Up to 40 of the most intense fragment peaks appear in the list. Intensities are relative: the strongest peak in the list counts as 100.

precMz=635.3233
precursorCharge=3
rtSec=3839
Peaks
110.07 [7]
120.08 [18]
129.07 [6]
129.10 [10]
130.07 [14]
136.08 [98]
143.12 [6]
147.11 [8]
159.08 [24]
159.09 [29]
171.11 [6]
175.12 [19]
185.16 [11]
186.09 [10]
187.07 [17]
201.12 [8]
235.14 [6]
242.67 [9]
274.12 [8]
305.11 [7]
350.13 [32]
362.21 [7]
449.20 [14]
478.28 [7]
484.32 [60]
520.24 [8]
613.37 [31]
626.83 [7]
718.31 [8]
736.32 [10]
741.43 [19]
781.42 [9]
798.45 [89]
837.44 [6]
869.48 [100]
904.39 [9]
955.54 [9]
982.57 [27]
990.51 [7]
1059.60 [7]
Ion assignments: 869.48 [y8], 136.08 [immonium Y], 798.45 [y7], 484.32 [y4], 350.13 [b3], 613.37 [y5], 159.09 [immonium W], 982.57 [y9], 159.08 [a2], 175.12 [y1], 741.43 [y6], 187.07 [b2], 449.20 [b4], 736.32 [b7], 186.09 [internal GQ], 781.42 [y7-NH3], 242.67 [y4(2+)], 904.39 [b8-H2O], 520.24 [b5], 274.12 [internal SW], 362.21 [y6-H2O(2+)], 171.11 [internal VA], 143.12 [internal VA-CO], 129.07 [internal AG]
Candidate: DAYVAESWLAGQEPLVR (confidence 0.99)
Modified residues: none
Precursor mass error: +0.3 ppm
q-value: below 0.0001
Measured neutral mass: 1902.948 Da

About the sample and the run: Sample: Scophthalmus maximus. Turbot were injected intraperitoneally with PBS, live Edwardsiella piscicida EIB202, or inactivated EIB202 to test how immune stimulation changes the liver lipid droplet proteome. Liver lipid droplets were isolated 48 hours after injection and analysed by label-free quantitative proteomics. Sample conditions: material: liver lipid droplets; time: 48 hours post-injection; treatment: PBS injection (control). Digestion protease: trypsin. Fragmentation by HCD; spectra measured on Q Exactive HF.